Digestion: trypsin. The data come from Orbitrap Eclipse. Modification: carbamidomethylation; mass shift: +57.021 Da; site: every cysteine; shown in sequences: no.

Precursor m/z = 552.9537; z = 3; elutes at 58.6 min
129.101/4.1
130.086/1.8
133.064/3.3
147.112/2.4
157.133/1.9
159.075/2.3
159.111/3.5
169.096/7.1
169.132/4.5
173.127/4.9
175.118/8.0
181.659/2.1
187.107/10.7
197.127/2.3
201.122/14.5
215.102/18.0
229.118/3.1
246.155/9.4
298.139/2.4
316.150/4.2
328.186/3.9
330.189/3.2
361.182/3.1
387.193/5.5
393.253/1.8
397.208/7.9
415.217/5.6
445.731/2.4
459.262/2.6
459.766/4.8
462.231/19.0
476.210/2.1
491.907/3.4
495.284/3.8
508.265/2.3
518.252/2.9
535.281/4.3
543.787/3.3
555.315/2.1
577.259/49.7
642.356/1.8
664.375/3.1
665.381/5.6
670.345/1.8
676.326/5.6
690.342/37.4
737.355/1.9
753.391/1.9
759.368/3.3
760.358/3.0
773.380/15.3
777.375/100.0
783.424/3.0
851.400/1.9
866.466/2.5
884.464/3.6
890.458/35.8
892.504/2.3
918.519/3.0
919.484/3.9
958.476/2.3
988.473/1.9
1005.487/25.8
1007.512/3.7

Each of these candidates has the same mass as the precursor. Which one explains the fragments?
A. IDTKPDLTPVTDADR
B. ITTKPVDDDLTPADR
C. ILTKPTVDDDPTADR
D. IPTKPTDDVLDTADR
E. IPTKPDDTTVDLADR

IDTKPDLTPVTDADR, option A.

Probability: 99%
Fragment matches: y1 = 175.12; a2 = 201.12; b2 = 229.12; int VTD-H2O = 298.14; int VTD = 316.15; y3 = 361.18; y7(2+) = 387.19; y4 = 476.21; b5 = 555.32; y5 = 577.26; b6 = 670.35; y6 = 676.33; y7 = 773.38; b7 = 783.42; b8-H2O = 866.47; b8 = 884.46
Likely co-fragmented peptide: VDISLDSEAR, charge 2, m/z 552.78; its peaks: b2 = 215.10; y2 = 246.16; b3 = 328.19; b4 = 415.22; y4 = 462.23; y6 = 690.34; y7 = 777.38; y8 = 890.46; y9 = 1005.49